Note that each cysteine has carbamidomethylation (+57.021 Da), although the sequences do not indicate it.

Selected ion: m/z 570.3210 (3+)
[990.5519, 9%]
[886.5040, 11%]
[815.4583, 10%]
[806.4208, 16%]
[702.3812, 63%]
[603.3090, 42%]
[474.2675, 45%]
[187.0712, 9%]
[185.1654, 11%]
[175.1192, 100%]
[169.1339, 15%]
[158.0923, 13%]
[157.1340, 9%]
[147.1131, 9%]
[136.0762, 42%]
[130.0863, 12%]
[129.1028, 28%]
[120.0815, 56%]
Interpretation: ARRPEAAAALVELGER - 90%
Mods: none
Calculated mass: 1707.9380 Da
Share of listed intensity explained: 64%
Backbone bonds with an ion: 6 of 15
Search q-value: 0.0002
Observed mass: 1707.941 Da
Order not fixed by the main ion series: A1-A8, L13-E15
Ions assigned: 158.0923 [y1-NH3], 175.1192 [y1], 187.0712 [internal GE], 474.2675 [y4], 603.3090 [y5], 702.3812 [y6], 806.4208 [b8-NH3], 815.4583 [y7], 886.5040 [y8], 990.5519 [b10-NH3]

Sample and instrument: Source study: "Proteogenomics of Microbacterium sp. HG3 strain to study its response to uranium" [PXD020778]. The analysed material came from Microbacterium sp. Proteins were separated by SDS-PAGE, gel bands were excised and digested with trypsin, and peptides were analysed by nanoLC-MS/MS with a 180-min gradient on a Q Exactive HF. Sample details: strain: HG3. Enzyme: trypsin. The mass spectrometer used for acquisition was Q Exactive HF.